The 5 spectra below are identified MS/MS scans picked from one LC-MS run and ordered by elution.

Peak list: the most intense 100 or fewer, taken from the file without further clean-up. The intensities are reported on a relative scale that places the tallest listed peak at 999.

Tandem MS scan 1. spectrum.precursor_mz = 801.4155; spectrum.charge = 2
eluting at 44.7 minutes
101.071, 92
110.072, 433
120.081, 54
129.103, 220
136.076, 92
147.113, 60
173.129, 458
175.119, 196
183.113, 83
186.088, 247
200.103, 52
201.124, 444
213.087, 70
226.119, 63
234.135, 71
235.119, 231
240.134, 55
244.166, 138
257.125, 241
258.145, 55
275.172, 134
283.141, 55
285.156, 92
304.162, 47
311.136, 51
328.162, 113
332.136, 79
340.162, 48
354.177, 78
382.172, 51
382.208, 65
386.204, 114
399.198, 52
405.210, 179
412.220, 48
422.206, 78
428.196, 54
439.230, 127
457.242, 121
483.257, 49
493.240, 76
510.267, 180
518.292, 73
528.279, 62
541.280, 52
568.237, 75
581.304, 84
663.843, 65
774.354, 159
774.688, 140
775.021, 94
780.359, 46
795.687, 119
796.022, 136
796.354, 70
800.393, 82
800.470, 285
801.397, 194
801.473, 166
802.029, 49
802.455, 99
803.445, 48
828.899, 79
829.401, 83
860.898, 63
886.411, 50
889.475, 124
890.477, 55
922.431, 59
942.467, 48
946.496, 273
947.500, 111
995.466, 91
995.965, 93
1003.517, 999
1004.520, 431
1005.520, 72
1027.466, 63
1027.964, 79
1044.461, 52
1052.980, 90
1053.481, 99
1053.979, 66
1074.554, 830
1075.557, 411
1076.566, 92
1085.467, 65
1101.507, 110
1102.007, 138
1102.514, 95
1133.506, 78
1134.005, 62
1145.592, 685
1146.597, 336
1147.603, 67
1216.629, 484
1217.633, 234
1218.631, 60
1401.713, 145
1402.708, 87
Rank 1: TVGQAAAGGSGNLLTER
Reliability: secure, 99%
Alternative assignments: none in contention
Annotation:
- y1, 175.12
- y2, 304.16
- y3, 405.21
- y4, 518.29
- y8, 889.48
- y9, 946.50
- y10, 1003.52
- y11, 1074.55
- y12, 1145.59
- y13, 1216.63
- y15, 1401.71
- b2, 201.12
- b3, 258.15
- b4, 386.20
- b5, 457.24
- b6, 528.28
- y14-H2O++, 663.84
- b2-H2O, 183.11
- b3-H2O, 240.13
- b5-H2O, 439.23
- b6-H2O, 510.27
- b7-H2O, 581.30
- a2, 173.13
- internal GQ, 186.09
- internal QA, 200.10
- internal GQA, 257.13
- internal VGQ, 285.16
- internal GQAA, 328.16
- imm(Q), 101.07
- y8 13C, 890.48
- y9 13C, 947.50
- y10 13C, 1004.52
- y10 13C2, 1005.52
- y11 13C, 1075.56
- y11 13C2, 1076.57
- y12 13C, 1146.60
- y12 13C2, 1147.60
- y13 13C, 1217.63
- y13 13C2, 1218.63
- y15 13C, 1402.71

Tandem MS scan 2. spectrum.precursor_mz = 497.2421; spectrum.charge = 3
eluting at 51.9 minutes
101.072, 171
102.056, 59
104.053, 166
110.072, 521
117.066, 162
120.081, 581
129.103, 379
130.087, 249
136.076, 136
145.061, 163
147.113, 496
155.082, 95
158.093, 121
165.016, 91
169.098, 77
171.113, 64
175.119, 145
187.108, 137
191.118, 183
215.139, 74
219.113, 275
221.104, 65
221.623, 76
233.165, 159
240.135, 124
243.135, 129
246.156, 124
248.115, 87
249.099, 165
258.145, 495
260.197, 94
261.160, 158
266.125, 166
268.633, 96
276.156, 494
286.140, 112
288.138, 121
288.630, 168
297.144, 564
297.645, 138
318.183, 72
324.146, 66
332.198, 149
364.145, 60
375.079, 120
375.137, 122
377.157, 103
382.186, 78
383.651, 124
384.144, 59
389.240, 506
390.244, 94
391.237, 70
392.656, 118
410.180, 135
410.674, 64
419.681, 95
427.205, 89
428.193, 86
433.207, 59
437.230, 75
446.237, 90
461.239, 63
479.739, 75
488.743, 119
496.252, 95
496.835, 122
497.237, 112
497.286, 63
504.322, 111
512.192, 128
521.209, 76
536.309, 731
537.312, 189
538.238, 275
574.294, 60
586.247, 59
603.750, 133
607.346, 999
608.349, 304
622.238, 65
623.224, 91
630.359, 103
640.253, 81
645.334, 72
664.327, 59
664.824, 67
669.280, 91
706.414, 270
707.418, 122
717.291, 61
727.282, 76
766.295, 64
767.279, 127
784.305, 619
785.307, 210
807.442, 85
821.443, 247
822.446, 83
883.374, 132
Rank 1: GSQHQMDVAFLEK
Reliability: secure, 99%
Alternative assignments: none in contention
Annotation:
- y1, 147.11
- y2, 276.16
- y3, 389.24
- y4, 536.31
- y5, 607.35
- y6, 706.41
- y7, 821.44
- b2, 145.06
- b4, 410.18
- b5, 538.24
- b6, 669.28
- b7, 784.31
- b7++, 392.66
- b8, 883.37
- y1-H2O, 129.10
- y1-NH3, 130.09
- y2-H2O, 258.15
- y11-H2O++, 664.33
- y11-NH3++, 664.82
- b5-NH3, 521.21
- b7-H2O, 766.30
- b7-NH3, 767.28
- b7-H2O++, 383.65
- b7-NH3++, 384.14
- a2, 117.07
- a4, 382.19
- internal VA, 171.11
- internal AF-CO, 191.12
- internal LE-CO, 215.14
- internal AF, 219.11
- internal FL-CO, 233.17
- internal LE, 243.14
- internal FL, 261.16
- internal QH, 266.13
- internal DVA, 286.14
- internal VAF, 318.18
- internal AFL, 332.20
- internal QMD, 375.14
- internal DVAF, 433.21
- internal AFLE, 461.24
- internal HQMD, 512.19
- imm(Q), 101.07
- imm(E), 102.06
- imm(M), 104.05
- imm(H), 110.07
- imm(F), 120.08
- y3 13C, 390.24
- y4 13C, 537.31
- y5 13C, 608.35
- y6 13C, 707.42
- b7 13C, 785.31
- y7 13C, 822.45

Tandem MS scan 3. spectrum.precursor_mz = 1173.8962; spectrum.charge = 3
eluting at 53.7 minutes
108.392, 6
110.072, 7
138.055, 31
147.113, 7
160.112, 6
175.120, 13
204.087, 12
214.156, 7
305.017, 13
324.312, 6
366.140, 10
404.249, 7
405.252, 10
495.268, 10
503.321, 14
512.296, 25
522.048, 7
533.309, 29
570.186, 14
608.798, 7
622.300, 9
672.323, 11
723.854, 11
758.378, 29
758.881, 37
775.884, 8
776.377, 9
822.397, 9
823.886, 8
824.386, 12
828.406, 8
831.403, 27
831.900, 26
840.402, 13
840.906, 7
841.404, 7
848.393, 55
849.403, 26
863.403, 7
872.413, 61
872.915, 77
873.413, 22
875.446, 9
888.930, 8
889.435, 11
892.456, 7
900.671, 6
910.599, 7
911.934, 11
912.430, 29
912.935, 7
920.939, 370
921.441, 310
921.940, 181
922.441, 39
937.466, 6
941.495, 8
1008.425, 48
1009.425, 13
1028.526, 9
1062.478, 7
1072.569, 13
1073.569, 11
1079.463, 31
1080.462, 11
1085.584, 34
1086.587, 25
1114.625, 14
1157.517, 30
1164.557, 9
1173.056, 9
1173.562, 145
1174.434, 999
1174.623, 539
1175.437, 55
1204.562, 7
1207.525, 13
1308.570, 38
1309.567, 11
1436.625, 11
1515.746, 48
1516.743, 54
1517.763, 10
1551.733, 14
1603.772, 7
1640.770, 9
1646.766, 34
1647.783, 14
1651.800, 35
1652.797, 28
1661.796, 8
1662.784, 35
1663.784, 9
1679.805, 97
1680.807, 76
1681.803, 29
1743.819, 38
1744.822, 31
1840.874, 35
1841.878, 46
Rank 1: QLGGRPGPEGEGSLESQPPPLQTQAC[Carbamidomethyl]PESSC[Carbamidomethyl]LR
Reliability: probable, 90%
Alternative assignments: none in contention
Annotation:
- y1, 175.12
- y5, 622.30
- y7, 848.39
- y8, 1008.43
- y9, 1079.46
- y10, 1207.53
- y11, 1308.57
- y12, 1436.63
- y14, 1646.77
- y14++, 823.89
- y15, 1743.82
- y15++, 872.41
- y16, 1840.87
- y16++, 920.94
- b5, 512.30
- b16, 1551.73
- b16++, 776.38
- b17, 1679.81
- b17++, 840.40
- b18++, 888.93
- b19++, 937.47
- y15-H2O++, 863.40
- y16-H2O++, 911.93
- y16-NH3++, 912.43
- b5-NH3, 495.27
- b9-NH3, 875.45
- b13-H2O, 1204.56
- b15-H2O++, 723.85
- b17-H2O, 1661.80
- b17-NH3, 1662.78
- b17-H2O++, 831.40
- a2, 214.16
- a17, 1651.80
- internal PPPL, 405.25
- internal PPPLQ, 533.31
- y14++ 13C, 824.39
- b17-H2O++ 13C, 831.90
- b17++ 13C, 840.91
- b17++ 13C2, 841.40
- y7 13C, 849.40
- y15++ 13C, 872.92
- y15++ 13C2, 873.41
- b18++ 13C, 889.44
- y16-NH3++ 13C, 912.94
- y16++ 13C, 921.44
- y16++ 13C2, 921.94
- y16++ 13C3, 922.44
- y8 13C, 1009.43
- y9 13C, 1080.46
- y11 13C, 1309.57
- y14 13C, 1647.78
- a17 13C, 1652.80
- b17-NH3 13C, 1663.78
- b17 13C, 1680.81
- b17 13C2, 1681.80
- y15 13C, 1744.82
- y16 13C, 1841.88

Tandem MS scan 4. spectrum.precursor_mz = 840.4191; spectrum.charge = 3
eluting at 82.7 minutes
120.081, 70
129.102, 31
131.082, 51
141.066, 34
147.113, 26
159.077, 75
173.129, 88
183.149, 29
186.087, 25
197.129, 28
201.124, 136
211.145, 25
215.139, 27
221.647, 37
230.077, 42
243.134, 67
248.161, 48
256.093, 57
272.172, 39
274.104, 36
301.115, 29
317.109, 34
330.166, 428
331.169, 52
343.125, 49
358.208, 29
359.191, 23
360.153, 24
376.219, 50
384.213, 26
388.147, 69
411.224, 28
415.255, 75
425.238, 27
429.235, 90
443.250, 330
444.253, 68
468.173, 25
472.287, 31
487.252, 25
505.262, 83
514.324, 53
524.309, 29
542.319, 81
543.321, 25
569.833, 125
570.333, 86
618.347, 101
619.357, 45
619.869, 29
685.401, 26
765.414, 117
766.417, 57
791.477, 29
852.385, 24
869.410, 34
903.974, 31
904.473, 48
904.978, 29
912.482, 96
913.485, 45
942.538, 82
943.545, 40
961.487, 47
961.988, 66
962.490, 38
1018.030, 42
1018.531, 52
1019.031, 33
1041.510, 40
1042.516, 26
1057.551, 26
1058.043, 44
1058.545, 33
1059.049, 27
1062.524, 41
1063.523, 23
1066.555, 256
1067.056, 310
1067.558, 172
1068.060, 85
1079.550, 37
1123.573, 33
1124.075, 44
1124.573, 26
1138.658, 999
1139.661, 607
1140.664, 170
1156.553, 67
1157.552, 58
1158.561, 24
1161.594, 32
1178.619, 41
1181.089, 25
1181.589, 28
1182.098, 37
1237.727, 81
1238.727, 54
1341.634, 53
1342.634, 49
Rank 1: ASDNPLDRPLVGQDEFFLEQTK
Reliability: secure, 99%
Alternative assignments: none in contention
Annotation:
- y1, 147.11
- y2, 248.16
- y3, 376.22
- y4, 505.26
- y5, 618.35
- y6, 765.41
- y7, 912.48
- y9, 1156.55
- y11, 1341.63
- y15++, 903.97
- y16++, 961.49
- y17++, 1018.03
- y18++, 1066.56
- y19++, 1123.57
- y20++, 1181.09
- b2, 159.08
- b3, 274.10
- b4, 388.15
- b8, 869.41
- b10, 1079.55
- b11, 1178.62
- y1-H2O, 129.10
- y3-H2O, 358.21
- y3-NH3, 359.19
- y4-H2O, 487.25
- y18-H2O++, 1057.55
- y18-NH3++, 1058.04
- b2-H2O, 141.07
- b3-H2O, 256.09
- b5-NH3, 468.17
- b8-NH3, 852.39
- b10-NH3, 1062.52
- b11-NH3, 1161.59
- a2, 131.08
- a4, 360.15
- internal GQD, 301.12
- internal SDN, 317.11
- imm(F), 120.08
- y6 13C, 766.42
- y15++ 13C, 904.47
- y15++ 13C2, 904.98
- y7 13C, 913.49
- y16++ 13C, 961.99
- y16++ 13C2, 962.49
- y17++ 13C, 1018.53
- y17++ 13C2, 1019.03
- y18-NH3++ 13C, 1058.55
- y18-NH3++ 13C2, 1059.05
- b10-NH3 13C, 1063.52
- y18++ 13C, 1067.06
- y18++ 13C2, 1067.56
- y18++ 13C3, 1068.06
- y19++ 13C, 1124.08
- y19++ 13C2, 1124.57
- y9 13C, 1157.55
- y9 13C2, 1158.56
- y20++ 13C, 1181.59
- y20++ 13C2, 1182.10
- y11 13C, 1342.63

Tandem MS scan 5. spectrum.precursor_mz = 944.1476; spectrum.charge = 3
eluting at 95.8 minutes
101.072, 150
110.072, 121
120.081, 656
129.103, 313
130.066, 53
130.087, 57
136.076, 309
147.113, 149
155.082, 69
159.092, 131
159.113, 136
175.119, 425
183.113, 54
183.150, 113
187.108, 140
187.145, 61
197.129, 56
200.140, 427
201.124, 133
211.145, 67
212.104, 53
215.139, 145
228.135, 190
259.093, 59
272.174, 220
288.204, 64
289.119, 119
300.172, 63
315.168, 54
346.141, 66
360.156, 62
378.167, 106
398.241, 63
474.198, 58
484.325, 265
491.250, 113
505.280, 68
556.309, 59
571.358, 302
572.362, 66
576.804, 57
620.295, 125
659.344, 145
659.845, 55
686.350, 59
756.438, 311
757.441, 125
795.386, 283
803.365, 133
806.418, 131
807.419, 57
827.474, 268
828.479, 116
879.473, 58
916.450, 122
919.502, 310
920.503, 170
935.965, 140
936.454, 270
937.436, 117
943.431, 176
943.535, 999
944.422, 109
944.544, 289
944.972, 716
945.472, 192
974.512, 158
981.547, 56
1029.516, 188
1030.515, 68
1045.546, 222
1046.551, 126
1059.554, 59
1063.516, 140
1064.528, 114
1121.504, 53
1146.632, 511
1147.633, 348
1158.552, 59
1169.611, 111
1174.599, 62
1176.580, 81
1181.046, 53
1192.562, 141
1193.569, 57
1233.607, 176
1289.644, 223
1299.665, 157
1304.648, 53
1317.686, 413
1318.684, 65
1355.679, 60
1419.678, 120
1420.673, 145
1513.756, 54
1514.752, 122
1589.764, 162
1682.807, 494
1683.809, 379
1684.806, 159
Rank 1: SVQSGNLALAASAAAVDAGMAM[Oxidation]AGQSPVLR
Reliability: secure, 99%
Alternative assignments: none in contention
Annotation:
- y1, 175.12
- y2, 288.20
- y4, 484.33
- y5, 571.36
- y7, 756.44
- y8, 827.47
- y9, 974.51
- y10, 1045.55
- y11, 1176.58
- y12, 1233.61
- y13, 1304.65
- y14, 1419.68
- y16, 1589.76
- y16++, 795.39
- b2, 187.11
- b3, 315.17
- b7, 686.35
- y10-CH4SO, 981.55
- y12-CH4SO, 1169.61
- y14-CH4SO, 1355.68
- y20-H2O++, 936.45
- a2, 159.11
- imm(Q), 101.07
- y5 13C, 572.36
- y7 13C, 757.44
- y8 13C, 828.48
- y10 13C, 1046.55
- y14 13C, 1420.67

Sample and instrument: Species of origin: Homo sapiens. Recorded for this sample: material: bladder tissue; method: LC-MS/MS, Q Exactive HF. The technique used to fragment the peptides was HCD.